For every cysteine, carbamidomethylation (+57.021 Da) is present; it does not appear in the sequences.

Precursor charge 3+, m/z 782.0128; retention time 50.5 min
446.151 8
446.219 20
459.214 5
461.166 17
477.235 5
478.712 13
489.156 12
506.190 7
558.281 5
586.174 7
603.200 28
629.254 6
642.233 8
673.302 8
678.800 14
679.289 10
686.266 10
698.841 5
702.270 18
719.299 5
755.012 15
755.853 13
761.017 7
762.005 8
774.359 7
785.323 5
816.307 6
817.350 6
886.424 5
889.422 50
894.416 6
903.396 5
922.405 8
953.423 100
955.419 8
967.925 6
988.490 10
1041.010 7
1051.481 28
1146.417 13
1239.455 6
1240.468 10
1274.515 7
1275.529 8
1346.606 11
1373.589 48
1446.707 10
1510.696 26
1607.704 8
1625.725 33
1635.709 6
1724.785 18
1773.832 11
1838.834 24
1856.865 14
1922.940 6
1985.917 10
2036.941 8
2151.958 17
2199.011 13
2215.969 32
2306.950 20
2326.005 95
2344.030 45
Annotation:
| m/z | ion |
|---|---|
| 686.266 | y(5) |
| 785.323 | y(6) +V |
| 953.423 | y(8) +PA |
| 1510.696 | y(13) |
| 755.853 | y(13)^2+ |
| 1625.725 | y(14) +D |
| 1724.785 | y(15) +V |
| 1838.834 | y(16) +N |
| 1985.917 | y(17) +F |
| 2215.969 | y(19) +DD |
| 506.190 | b(4) |
| 719.299 | b(6) +NV |
| 903.396 | b(16)^2+ |
| 889.422 | y(8)-CH4SO |
| 988.490 | y(9)-CH4SO |
| 1446.707 | y(13)-CH4SO |
| 1607.704 | y(14)-H2O |
| 2036.941 | y(18)-CH4SO |
| 2151.958 | y(19)-CH4SO |
| 489.156 | b(4)-NH3 |
| 603.200 | b(5)-NH3 |
| 702.270 | b(6)-NH3 |
| 816.307 | b(7)-H2O |
| 1146.417 | b(10)-H2O |
| 1274.515 | b(11)-H2O |
| 1275.529 | b(11)-NH3 |
| 1373.589 | b(12)-H2O |
| 894.416 | b(16)-H2O^2+ |
| 967.925 | b(17)-H2O^2+ |
| 446.151 | int DDNT |
Interpretation: QDDFNVDDNTKVPAVM[Oxidation]M[Oxidation]NMK - 45%; QDDFNVDDNTKVPAVM[Oxidation]MNM[Oxidation]K - 40%; QDDFNVDDNTKVPAVMM[Oxidation]NM[Oxidation]K - 10%

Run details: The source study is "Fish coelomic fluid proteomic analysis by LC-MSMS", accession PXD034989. Proteolysis was carried out with trypsin. Tandem mass spectra were obtained on timsTOF Pro.